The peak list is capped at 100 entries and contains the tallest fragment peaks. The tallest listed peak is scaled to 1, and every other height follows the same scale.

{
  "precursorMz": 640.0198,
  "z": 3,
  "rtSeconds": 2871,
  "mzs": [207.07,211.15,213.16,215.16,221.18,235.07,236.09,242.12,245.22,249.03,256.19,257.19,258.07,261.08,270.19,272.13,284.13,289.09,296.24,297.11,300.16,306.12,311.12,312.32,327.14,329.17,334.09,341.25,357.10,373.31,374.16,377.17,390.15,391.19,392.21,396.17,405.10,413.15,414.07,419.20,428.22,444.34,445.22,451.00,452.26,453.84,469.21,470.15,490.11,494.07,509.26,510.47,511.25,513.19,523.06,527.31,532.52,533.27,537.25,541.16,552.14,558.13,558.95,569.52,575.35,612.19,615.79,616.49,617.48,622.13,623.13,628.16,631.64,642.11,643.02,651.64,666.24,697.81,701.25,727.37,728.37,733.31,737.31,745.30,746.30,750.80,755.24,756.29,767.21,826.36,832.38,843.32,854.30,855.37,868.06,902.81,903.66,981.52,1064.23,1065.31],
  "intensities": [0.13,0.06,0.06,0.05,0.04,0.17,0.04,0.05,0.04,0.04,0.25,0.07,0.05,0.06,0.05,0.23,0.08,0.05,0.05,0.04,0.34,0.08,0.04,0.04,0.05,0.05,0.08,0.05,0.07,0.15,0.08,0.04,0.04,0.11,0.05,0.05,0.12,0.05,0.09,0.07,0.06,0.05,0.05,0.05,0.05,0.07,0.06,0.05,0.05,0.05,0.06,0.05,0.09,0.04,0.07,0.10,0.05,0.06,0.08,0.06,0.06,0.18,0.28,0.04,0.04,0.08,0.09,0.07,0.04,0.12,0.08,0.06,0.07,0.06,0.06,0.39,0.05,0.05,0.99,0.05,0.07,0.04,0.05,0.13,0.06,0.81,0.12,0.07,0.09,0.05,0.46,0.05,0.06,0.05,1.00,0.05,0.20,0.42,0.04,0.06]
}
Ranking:
1. LAAYVVADAAIDTAELRR (prob. 99%)
PTMs: none
Elemental formula: C84H140N24O27
Calculated mass: 1917.0320 Da
Precursor error: +2.9 ppm
Matched intensity: 33%
Bonds covered: 8 of 17
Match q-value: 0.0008
From protein: Dimodular nonribosomal peptide synthase (dhbF, P45745)
Residues: 897-914
Measured neutral mass: 1917.038 Da
Residues the ladder does not order: L1-A3, A9-D12, T13-E15, L16-R18
Ion assignments:
ion	m/z
y13(2+)	701.25
y14(2+)	750.80
y15(2+)	832.38
y12(2+)	651.64
b3	256.19
y10(2+)	558.13
y6(2+)	373.31
y6	745.30
a4	391.19
y11(2+)	615.79
b4	419.20
y6 iso1	746.30
y3	444.34

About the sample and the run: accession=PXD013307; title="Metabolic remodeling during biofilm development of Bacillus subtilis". Sampled organism(s): Bacillus subtilis subsp. subtilis NCIB 3610 = ATCC 6051 = DSM 10. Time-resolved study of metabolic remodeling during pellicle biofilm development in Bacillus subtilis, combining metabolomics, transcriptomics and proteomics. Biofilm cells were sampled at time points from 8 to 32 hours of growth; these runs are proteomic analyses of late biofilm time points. Recorded for this sample: strain: NCIB 3610; material: pellicle biofilm cells; time: 32 h. The enzyme used for digestion was trypsin. For these spectra the fragmentation method was HCD. Expect fragment mass errors of up to 0.5 m/z.